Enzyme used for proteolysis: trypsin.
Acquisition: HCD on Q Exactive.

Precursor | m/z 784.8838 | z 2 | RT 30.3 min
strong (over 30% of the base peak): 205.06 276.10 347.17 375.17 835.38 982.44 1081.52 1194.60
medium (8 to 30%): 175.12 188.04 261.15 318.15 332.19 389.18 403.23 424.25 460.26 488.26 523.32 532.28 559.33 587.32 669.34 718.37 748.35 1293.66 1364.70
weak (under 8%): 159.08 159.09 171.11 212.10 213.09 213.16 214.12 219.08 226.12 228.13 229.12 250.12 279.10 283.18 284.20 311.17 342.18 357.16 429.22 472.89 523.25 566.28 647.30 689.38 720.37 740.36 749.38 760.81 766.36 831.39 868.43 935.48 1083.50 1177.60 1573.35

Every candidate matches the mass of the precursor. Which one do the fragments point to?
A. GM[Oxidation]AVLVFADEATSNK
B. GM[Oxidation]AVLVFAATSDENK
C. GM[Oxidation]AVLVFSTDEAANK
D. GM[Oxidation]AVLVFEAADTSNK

The answer is C, GM[Oxidation]AVLVFSTDEAANK. Series b and y, matched ions: 12 for A, 12 for B, 17 for C and 12 for D.

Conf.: almost certain, 99%
Fragment ions:
int. AV 171.11
b2 205.06
b3-CH4SO 212.10
int. VL 213.16
int. M[Oxidation]A 219.08
y2 261.15
b3 276.10
int. AVL 284.20
b4-CH4SO 311.17
int. M[Oxidation]AV 318.15
y3 332.19
a4 347.17
b4-H2O 357.16
b4 375.17
y4 403.23
b5-CH4SO 424.25
a5 460.26
b5 488.26
b6-CH4SO 523.32
y5 532.28
a6 559.33
b6 587.32
y6 647.30
y7 748.35
y8 835.38
y9 982.44
y10 1081.52
y11 1194.60
y12 1293.66
y13 1364.70